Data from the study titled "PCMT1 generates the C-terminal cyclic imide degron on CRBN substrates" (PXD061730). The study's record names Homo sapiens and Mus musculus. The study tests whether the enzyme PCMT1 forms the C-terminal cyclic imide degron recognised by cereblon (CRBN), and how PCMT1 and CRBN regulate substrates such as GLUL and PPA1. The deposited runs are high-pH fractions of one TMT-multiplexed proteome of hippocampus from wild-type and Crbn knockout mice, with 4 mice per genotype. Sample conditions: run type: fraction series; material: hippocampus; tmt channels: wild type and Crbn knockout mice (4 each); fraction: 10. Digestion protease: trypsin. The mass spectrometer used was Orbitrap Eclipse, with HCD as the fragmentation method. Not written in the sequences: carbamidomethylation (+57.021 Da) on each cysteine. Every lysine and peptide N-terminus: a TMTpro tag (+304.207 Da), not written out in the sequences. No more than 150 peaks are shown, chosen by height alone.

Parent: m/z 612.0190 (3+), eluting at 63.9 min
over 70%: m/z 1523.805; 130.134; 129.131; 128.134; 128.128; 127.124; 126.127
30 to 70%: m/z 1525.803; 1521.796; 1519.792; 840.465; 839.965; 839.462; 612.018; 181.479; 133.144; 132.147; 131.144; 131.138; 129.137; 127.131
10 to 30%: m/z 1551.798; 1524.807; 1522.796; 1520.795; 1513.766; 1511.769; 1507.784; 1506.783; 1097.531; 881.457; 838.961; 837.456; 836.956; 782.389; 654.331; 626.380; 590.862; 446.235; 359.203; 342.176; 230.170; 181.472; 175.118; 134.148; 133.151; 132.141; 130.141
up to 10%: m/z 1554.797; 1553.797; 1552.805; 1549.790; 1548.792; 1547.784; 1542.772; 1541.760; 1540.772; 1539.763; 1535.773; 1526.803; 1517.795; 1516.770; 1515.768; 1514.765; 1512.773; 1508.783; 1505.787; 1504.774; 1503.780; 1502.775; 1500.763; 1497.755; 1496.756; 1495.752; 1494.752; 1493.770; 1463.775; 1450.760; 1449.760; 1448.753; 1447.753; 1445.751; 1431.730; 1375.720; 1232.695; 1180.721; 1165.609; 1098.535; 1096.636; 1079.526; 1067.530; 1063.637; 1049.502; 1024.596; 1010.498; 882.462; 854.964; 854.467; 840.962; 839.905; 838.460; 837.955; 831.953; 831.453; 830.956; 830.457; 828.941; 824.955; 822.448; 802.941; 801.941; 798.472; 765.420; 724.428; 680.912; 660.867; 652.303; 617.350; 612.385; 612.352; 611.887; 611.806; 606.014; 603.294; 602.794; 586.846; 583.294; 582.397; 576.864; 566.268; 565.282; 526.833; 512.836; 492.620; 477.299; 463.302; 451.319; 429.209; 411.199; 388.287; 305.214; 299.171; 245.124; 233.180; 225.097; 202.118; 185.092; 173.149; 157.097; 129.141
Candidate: KSEVQAHSPSR, 99%
Modified residues: only the fixed ones
Chemical formula: C66[13C]14H134N20[15N]4O24
Error: -0.1 ppm
Backbone bonds with an ion: 9 of 10
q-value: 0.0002
Protein: Microtubule-associated protein 2 (Map2, P20357)
Position in protein: 1478-1488
Species: Mus musculus
Observed mass: 1833.035 Da
Peak assignments:
175.118: y(1)
359.203: y(3)
446.235: y(4)
583.294: y(5)
654.331: y(6)
782.389: y(7)
881.457: y(8)
1010.498: y(9)
1097.531: y(10)
477.299: b(3)++
526.833: b(4)++
1180.721: b(5)
590.862: b(5)++
626.380: b(6)++
245.124: y(2)-NH3
342.176: y(3)-NH3
429.209: y(4)-NH3
565.282: y(5)-H2O
566.268: y(5)-NH3
1079.526: y(10)-H2O
606.014: precursor-H2O+++
612.018: precursor+++
299.171: VQA internal
305.214: cleaved tag
126.127: tag reporter
127.124: tag reporter
127.131: tag reporter
128.128: tag reporter
128.134: tag reporter
129.131: tag reporter
129.137: tag reporter
129.141: tag reporter
130.134: tag reporter
130.141: tag reporter
131.138: tag reporter
131.144: tag reporter
132.141: tag reporter
132.147: tag reporter
133.144: tag reporter
133.151: tag reporter
134.148: tag reporter
612.352: precursor+++ isotope
882.462: y(8) isotope
1098.535: y(10) isotope